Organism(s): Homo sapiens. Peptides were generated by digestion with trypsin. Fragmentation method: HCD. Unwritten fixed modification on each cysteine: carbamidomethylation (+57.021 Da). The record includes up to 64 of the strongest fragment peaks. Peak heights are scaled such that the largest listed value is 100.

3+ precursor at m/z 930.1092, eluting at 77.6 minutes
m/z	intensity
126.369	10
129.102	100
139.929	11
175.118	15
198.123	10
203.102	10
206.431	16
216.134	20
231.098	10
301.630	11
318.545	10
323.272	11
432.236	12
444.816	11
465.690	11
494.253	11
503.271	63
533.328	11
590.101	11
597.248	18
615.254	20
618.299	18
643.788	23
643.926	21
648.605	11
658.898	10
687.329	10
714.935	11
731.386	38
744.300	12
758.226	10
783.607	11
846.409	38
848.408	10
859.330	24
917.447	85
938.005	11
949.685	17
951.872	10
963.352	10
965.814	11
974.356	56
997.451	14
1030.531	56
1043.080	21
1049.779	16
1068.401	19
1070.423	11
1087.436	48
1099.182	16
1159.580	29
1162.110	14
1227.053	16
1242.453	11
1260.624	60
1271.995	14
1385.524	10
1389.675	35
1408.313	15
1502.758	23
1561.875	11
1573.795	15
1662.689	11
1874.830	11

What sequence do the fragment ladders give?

The precursor is at m/z 930.1092, its charge is 3+, and its neutral mass is 2787.306 Da.

From a start of water plus a proton (19.018), the y ions read from the C-terminal end:
y1 175.118: +156.100 = R
y3 432.236: +257.118 = a gap that could be A + W, or E + K, or E + Q
y4 503.271: +71.035 = A
y5 618.299: +115.028 = D
y6 731.386: +113.087 = L/I
y7 846.409: +115.023 = D
y8 917.447: +71.038 = A
y9 1030.531: +113.084 = L/I
y10 1159.580: +129.049 = E
y11 1260.624: +101.044 = T
y12 1389.675: +129.051 = E
y13 1502.758: +113.083 = L/I
y14 1573.795: +71.037 = A
The gap from the last y ion to the whole peptide (MH+) is 1214.52, which corresponds to a gap, left open

Stepping through the b ions from the N-terminus, beginning from a proton (1.007):
b 615.254: +614.247 = a gap, left open
b 744.300: +129.046 = E
b 859.330: +115.030 = D
b 974.356: +115.026 = D
b 1087.436: +113.080 = L/I

b 1087.436 plus y 1573.795 differs from the neutral mass plus two protons by 128.09 = K

Partial sequence: [gap 614.247]EDDLKALETELADLDA[gap 257.118]R. Mass does not tell L from I, so L stands for either.

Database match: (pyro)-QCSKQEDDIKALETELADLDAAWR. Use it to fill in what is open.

(pyro)-QC(cam)SKQ weighs 614.248, for the gap of 614.247.
AW weighs 257.116, for the gap of 257.118.
Whole peptide: calculated 2787.302 Da, measured 2787.306.

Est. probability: 99%
Fragment ions: 175.118 is y1, 432.236 is y3, 503.271 is y4, 618.299 is y5, 731.386 is y6, 846.409 is y7, 917.447 is y8, 1030.531 is y9, 1159.580 is y10, 1260.624 is y11, 1389.675 is y12, 1502.758 is y13, 1573.795 is y14, 615.254 is b5, 744.300 is b6, 859.330 is b7, 974.356 is b8, 1087.436 is b9, 643.788 is b11^2+, 597.248 is b5-18, 1070.423 is b9-17, 198.123 is int. SK-18, 203.102 is int. ET-28, 216.134 is int. SK, 231.098 is int. ET